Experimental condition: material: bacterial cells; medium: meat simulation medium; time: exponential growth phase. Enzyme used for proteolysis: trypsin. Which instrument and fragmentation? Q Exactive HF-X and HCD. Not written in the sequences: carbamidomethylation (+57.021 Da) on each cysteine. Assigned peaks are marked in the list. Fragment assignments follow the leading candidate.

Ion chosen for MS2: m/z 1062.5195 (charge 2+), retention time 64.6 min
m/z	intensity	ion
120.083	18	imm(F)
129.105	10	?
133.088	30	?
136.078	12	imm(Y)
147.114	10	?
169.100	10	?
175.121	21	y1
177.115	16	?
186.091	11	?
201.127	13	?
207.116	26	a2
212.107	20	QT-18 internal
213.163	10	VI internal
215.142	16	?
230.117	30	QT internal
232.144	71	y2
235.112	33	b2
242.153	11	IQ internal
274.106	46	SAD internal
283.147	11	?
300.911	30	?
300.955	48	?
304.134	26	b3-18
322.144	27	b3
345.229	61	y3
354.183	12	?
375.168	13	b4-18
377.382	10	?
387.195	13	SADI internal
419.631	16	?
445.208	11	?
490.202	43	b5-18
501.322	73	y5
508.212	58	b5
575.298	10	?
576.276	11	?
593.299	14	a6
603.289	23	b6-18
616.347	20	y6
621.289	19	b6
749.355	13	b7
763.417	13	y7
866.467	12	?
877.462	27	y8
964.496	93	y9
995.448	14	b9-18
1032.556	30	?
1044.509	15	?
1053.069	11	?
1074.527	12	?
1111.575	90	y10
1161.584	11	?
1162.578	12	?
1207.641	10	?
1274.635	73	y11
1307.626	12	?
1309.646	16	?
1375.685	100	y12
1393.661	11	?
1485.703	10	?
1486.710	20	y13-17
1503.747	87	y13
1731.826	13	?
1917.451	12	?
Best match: SFSADIQTYFSNFN(+0.98)GVIGR
Conf.: 99%
Chemical formula: C96H138N24O31
Monoisotopic mass: 2122.9960 Da
Precursor mass error: +13.4 ppm
Share of listed intensity explained: 72%
Cleavages seen: 15 of 18
Taxon: Brochothrix thermosphacta